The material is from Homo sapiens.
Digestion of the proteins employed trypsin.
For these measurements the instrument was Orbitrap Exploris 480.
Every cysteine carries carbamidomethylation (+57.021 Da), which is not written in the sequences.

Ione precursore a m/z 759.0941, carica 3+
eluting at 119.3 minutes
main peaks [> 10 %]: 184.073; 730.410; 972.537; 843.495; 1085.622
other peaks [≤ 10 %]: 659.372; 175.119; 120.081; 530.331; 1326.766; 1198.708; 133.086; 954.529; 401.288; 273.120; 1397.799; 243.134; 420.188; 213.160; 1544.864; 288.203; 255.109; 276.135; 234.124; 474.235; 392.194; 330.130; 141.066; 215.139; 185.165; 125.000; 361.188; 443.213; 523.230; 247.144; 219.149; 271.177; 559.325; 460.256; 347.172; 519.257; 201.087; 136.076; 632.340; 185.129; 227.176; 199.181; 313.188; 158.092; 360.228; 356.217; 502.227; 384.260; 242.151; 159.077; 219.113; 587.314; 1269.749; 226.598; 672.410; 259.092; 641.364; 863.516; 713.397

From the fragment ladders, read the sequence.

The precursor has m/z 759.0941 and charge 3+, which gives a neutral mass of 2274.260 Da.

y series, read from the C-terminus, starting from water plus a proton (19.018):
y1 175.119: +156.101 = R
y2 288.203: +113.084 = L/I
y3 401.288: +113.085 = L/I
y4 530.331: +129.043 = E
y5 659.372: +129.041 = E
y6 730.410: +71.038 = A
y7 843.495: +113.085 = L/I
y8 972.537: +129.042 = E
y9 1085.622: +113.085 = L/I
y10 1198.708: +113.086 = L/I
y11 1269.749: +71.041 = A
y12 1326.766: +57.017 = G
y13 1397.799: +71.033 = A
y14 1544.864: +147.065 = F
Beyond the last y ion, up to the whole peptide (MH+): 730.40 = a stretch that the mass alone does not identify

b ladder, starting at 1.007 for a proton, read from the N-terminus:
b2 159.077: +158.070 = tentatively A + S, or G + T, order unknown
b3 273.120: +114.043 = N
b4 420.188: +147.068 = F
b5 519.257: +99.069 = V
b6 632.340: +113.083 = L/I

Joining the ladders at b 632.340 and y 1544.864: 99.07 = V

Partial sequence: [gap 158.070]NFVLVFAGALLELAEELLR. L is written for L/I.

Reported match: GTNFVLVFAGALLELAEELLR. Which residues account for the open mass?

GT weighs 158.069, for the gap of 158.070.
The peptide's calculated mass is 2274.262 Da.

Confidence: almost certain, 99%
Peak labels:
120.081: imm. F
141.066: b2-H2O
158.092: y1-NH3
159.077: b2
175.119: y1
185.129: internal AL
185.165: internal VL-CO
199.181: internal LL-CO
201.087: internal AE
213.160: internal VL
215.139: internal LE-CO
219.113: internal FA
219.149: internal FV-CO
227.176: internal LL
242.151: internal GAL
243.134: internal LE
247.144: internal FV
255.109: b3-H2O
259.092: internal EE
271.177: y2-NH3
273.120: b3
276.135: internal FAG
288.203: y2
313.188: internal AGAL
330.130: internal AEE
347.172: internal FAGA
356.217: internal LLE
360.228: internal FVL
361.188: internal NFV
384.260: y3-NH3
392.194: a4
401.288: y3
420.188: b4
443.213: internal ELAE
502.227: b5-NH3
519.257: b5
530.331: y4
632.340: b6
641.364: y5-H2O
659.372: y5
713.397: b7-H2O
730.410: y6
843.495: y7
954.529: y8-H2O
972.537: y8
1085.622: y9
1198.708: y10
1269.749: y11
1326.766: y12
1397.799: y13
1544.864: y14